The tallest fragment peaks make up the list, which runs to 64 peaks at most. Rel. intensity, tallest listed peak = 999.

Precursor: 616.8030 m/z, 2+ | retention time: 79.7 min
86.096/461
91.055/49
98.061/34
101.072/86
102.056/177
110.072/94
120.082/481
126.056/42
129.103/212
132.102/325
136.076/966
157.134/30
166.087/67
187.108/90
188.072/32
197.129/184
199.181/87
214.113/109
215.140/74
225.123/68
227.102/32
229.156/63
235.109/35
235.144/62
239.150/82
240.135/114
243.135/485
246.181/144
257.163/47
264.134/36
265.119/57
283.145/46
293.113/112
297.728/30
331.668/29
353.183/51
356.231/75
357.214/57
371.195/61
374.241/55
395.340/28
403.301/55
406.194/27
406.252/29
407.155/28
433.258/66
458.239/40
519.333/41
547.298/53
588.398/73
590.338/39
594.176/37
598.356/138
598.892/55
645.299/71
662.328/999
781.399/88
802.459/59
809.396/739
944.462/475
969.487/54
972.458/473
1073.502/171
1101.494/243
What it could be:
1. RYLNDFYEL, 99%
Elemental formula: C58H81N13O17; Calculated mass: 1231.5873 Da; Explained intensity: 69%; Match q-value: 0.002; Protein's organism: Homo sapiens; Observed mass: 1231.591 Da; Order not fixed by the main ion series: R1-L3
Assignments: {"132.102": "y(1)", "433.258": "b(3)", "547.298": "b(4)", "662.328": "b(5)", "331.668": "b(5)²⁺", "809.396": "b(6)", "972.458": "b(7)", "1101.494": "b(8)", "243.135": "y(2)-H2O", "406.194": "y(3)-H2O", "645.299": "b(5)-NH3", "781.399": "a(6)", "944.462": "a(7)", "1073.502": "a(8)", "265.119": "internal YE-CO", "293.113": "internal YE", "86.096": "L/I immonium", "102.056": "E immonium", "120.082": "F immonium", "136.076": "Y immonium"}

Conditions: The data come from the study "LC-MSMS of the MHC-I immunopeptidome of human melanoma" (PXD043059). The sample derives from Homo sapiens. Sample details: extract: MHC class I immunoprecipitated peptides. The spectra come from peptides that were not subjected to protease digestion. The peptides were measured on orbitrap.